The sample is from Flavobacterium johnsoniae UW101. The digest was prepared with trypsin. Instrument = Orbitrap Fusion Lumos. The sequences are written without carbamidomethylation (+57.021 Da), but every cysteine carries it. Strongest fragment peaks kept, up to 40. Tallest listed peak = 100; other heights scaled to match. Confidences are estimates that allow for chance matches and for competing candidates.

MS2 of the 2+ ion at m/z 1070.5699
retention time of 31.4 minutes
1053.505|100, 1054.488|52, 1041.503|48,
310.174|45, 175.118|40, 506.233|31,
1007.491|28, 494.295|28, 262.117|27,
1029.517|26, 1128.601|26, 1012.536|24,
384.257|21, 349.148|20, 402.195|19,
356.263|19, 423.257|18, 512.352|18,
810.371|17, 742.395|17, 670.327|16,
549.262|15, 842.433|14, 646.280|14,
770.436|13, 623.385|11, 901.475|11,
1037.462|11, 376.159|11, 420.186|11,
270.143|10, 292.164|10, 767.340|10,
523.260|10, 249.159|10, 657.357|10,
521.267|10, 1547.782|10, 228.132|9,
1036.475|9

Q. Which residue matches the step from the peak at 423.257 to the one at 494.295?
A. A residue mass of 71.037, that of alanine (A), matches the observed gap of 71.038.

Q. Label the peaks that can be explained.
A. {"y2": 310.174, "y3": 423.257, "y4": 494.295, "y5": 657.357, "y7": 842.433, "y9": 1012.536, "b4": 384.257, "b5": 512.352, "b7": 770.436, "b8": 901.475, "b10": 1128.601, "b14²⁺": 742.395, "y2-H2O": 292.164, "b6-H2O": 623.385, "a4": 356.263, "internal NAY": 349.148, "internal NAYA": 420.186}

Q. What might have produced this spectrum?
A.
- KAALKEEMQVGINAYALYK (prob. 99%)